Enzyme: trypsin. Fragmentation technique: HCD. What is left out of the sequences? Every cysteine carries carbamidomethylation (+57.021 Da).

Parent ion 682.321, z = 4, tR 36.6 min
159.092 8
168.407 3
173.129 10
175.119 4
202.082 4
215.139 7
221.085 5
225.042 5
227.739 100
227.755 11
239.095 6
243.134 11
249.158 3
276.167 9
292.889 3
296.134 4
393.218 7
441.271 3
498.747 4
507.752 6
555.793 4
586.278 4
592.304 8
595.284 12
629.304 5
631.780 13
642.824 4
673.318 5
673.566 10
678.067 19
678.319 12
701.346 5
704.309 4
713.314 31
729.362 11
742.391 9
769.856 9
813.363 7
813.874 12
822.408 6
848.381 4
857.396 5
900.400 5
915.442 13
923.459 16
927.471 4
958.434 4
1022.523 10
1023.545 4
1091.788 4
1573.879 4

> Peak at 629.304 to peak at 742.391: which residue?
A gap of 113.087 fits leucine or isoleucine (L/I), residue mass 113.084.

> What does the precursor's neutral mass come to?
2725.255 Da [(m/z − 1.00728) × 4].

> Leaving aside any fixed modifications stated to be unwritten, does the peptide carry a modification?
No, there is none to report.

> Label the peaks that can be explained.
y1+ +R at 175.119, y2+ +T at 276.167, y5+ +TQS at 592.304, y6+ +H at 729.362, y7+ +W at 915.442, y10++ +SEM at 631.780, y11++ +Y at 713.314, y12++ +I at 769.856, y13++ +S at 813.363, y15++ +SS at 900.400, b3+ +GTH at 296.134, b6+ +YGL at 629.304, b7+ +L at 742.391, b9+ +AN at 927.471, b10++ +S at 507.752, y11-H2O++ at 704.309, y14-NH3++ at 848.381, b10-H2O++ at 498.747, b12-NH3++ at 586.278, b13-NH3++ at 642.824, precursor-NH3++++ at 678.067, imm(W) at 159.092, precursor-NH3++++ M+1 at 678.319

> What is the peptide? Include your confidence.
- GTHYGLLANSSSIYSEMWHTQSTR	0.99